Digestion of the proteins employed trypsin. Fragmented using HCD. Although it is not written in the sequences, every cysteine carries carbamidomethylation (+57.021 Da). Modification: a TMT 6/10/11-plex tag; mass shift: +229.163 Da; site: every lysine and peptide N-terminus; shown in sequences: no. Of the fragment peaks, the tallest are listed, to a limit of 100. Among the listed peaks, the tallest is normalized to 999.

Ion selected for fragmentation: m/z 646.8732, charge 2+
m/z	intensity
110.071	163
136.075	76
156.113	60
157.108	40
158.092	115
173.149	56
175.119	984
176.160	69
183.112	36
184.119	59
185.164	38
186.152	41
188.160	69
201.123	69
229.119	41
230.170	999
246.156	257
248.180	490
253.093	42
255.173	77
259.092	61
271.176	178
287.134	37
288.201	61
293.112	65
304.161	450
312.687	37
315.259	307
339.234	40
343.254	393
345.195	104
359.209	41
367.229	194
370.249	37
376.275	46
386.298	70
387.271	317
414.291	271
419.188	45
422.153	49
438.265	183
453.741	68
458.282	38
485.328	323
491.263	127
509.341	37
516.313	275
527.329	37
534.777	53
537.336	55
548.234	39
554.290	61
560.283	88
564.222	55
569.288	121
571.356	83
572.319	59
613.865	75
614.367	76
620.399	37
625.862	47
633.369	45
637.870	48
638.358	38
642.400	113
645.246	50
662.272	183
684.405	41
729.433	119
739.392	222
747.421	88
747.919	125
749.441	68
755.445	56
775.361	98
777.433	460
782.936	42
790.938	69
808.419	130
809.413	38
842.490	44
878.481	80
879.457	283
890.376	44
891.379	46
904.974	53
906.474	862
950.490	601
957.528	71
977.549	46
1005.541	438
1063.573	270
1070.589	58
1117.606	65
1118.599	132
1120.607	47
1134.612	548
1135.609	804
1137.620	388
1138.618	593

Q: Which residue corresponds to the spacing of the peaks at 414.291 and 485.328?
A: Difference 71.037, in line with alanine (A) (residue mass 71.037).

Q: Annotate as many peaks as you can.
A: 175.119 = y1, 288.201 = y2, 387.271 = y3, 516.313 = y4, 808.419 = y6, 879.457 = y7, 950.490 = y8, 343.254 = b1, 414.291 = b2, 485.328 = b3, 777.433 = b5, 906.474 = b6, 1005.541 = b7, 157.108 = y1-H2O, 158.092 = y1-NH3, 271.176 = y2-NH3, 315.259 = a1, 386.298 = a2, 749.441 = a5, 878.481 = a6, 977.549 = a7, 637.870 = parent-H2O^2, 638.358 = parent-NH3^2, 422.153 = int(YEE), 136.075 = imm Y, 230.170 = whole tag

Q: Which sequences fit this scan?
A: LAAYEEVIR
Confidence: 99%

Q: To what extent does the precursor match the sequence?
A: The calculated m/z comes out at 646.8742, for an error of -1.6 ppm.

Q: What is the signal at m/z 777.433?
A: The peak at m/z 777.433 is b5: the first 5 residues (LAAYE), charge 1+.

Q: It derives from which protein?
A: Drebrin (DBN1, Q16643, Homo sapiens), residues 14 to 22 (other genes whose proteins hold it: 1).